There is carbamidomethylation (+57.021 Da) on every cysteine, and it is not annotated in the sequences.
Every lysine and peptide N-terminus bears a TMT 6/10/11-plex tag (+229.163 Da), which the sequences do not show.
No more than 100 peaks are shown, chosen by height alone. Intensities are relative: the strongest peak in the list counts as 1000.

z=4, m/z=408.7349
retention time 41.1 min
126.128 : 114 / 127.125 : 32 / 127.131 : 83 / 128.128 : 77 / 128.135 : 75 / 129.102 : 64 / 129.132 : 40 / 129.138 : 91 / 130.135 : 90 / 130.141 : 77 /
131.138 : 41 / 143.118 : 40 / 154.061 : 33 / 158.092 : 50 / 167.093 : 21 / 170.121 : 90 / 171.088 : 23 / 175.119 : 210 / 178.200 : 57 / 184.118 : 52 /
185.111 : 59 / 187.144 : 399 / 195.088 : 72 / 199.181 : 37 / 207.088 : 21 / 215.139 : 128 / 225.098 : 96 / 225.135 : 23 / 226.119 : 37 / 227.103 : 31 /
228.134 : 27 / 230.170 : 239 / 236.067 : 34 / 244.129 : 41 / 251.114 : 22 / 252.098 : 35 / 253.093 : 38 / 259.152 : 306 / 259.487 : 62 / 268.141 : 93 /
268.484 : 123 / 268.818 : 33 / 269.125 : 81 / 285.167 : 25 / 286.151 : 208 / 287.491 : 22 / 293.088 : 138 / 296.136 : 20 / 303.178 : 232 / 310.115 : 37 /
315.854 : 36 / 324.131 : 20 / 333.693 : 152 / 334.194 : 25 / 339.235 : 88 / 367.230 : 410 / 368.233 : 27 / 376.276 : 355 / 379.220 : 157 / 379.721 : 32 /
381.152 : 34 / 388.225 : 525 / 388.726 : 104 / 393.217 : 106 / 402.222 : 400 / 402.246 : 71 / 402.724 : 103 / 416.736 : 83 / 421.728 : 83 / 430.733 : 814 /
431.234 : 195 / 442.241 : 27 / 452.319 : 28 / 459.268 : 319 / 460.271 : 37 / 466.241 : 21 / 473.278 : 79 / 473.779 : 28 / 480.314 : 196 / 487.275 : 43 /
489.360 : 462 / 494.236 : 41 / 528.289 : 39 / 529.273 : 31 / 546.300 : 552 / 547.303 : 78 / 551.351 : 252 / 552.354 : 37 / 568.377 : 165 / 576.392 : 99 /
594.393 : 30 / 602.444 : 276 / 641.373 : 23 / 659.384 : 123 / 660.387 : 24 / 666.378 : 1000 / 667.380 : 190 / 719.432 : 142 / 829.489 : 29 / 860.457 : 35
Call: HLADHGLLSGVQR - 99%
Elemental formula: C68[13C]4H119N22[15N]O20
Intensity explained: 64%
Bond coverage: 12 of 12
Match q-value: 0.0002
Taxon: Mus musculus
Observed mass: 1630.910 Da
Order not fixed by the main ion series: none
Annotation: 666.378 = b4, 430.733 = b6^2, 546.300 = y5, 367.230 = b1, 402.222 = b5^2, 459.268 = y4, 551.351 = b3, 230.170 = whole tag, 303.178 = y2, 175.119 = y1, 286.151 = y2-NH3, 480.314 = b2, 431.234 = b6^2 M+1, 667.380 = b4 M+1, 333.693 = b4^2, 268.484 = b5^3, 659.384 = y6, 126.128 = reporter, 393.217 = b5-H2O^2, 402.724 = b5^2 M+1, 225.098 = internal-DH-CO, 129.138 = reporter, 130.135 = reporter, 339.235 = a1, 127.131 = reporter, 421.728 = b6-H2O^2, 547.303 = y5 M+1, 128.128 = reporter, 130.141 = reporter, 128.135 = reporter, 195.088 = internal-HG, 402.246 = y3, 184.118 = b1^2, 158.092 = y1-NH3, 487.275 = b7^2, 131.138 = reporter, 244.129 = internal-SGV, 129.132 = reporter, 528.289 = y5-H2O, 253.093 = internal-DH, 552.354 = b3 M+1, 310.115 = internal-DHG, 226.119 = internal-SGV-H2O, 460.271 = y4 M+1, 860.457 = b6, 381.152 = internal-ADHG, 268.818 = b5^3 M+1, 127.125 = reporter, 529.273 = y5-NH3, 829.489 = y8, 452.319 = a2, 368.233 = b1 M+1, 442.241 = y4-NH3, 228.134 = internal-VQ, 285.167 = y2-H2O, 334.194 = b4^2 M+1, 660.387 = y6 M+1, 641.373 = y6-H2O, 287.491 = b6^3, 167.093 = internal-HG-CO, 324.131 = internal-ADH

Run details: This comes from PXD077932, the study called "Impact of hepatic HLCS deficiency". Material from Mus musculus was analysed. Experimental condition: run type: fraction series; material: liver; genotype: Hlcs floxed; time: 24 h fasted; tmt mix: eGFP-injected control and iCre-injected Hlcs liver knockout; fraction: 4. Proteins were proteolysed with trypsin. Acquisition details: instrument Orbitrap Fusion Lumos, fragmentation HCD.